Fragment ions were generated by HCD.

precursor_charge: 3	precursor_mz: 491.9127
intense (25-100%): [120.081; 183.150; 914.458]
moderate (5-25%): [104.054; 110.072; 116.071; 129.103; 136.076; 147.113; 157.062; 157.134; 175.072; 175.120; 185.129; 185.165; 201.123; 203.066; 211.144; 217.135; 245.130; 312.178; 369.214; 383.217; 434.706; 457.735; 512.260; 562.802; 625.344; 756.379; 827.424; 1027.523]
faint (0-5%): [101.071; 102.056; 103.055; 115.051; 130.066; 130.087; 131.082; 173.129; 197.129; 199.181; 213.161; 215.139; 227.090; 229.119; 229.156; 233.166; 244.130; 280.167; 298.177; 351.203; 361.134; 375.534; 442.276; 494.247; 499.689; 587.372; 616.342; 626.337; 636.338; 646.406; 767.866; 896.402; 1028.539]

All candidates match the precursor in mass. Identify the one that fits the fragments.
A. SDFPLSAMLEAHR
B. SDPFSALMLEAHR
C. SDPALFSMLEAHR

Best fit: A
The matched b and y ions number 13 for A, 9 for B and 8 for C.

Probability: 99%
Explained peaks:
ion	m/z
y1	175.120
y2	312.178
y3	383.217
y4	512.260
y5	625.344
y6	756.379
y7	827.424
y8	914.458
y8++	457.735
y9	1027.523
y10++	562.802
y10+++	375.534
y11++	636.338
b2	203.066
y4-H2O	494.247
a2	175.072
int(LS-CO)	173.129
int(PL-CO)	183.150
int(LS)	201.123
int(PL)	211.144
int(FP-CO)	217.135
int(FP)	245.130
int(PLS-H2O)	280.167
int(PLS)	298.177
int(PLSA)	369.214
E immonium	102.056
M immonium	104.054
H immonium	110.072
F immonium	120.081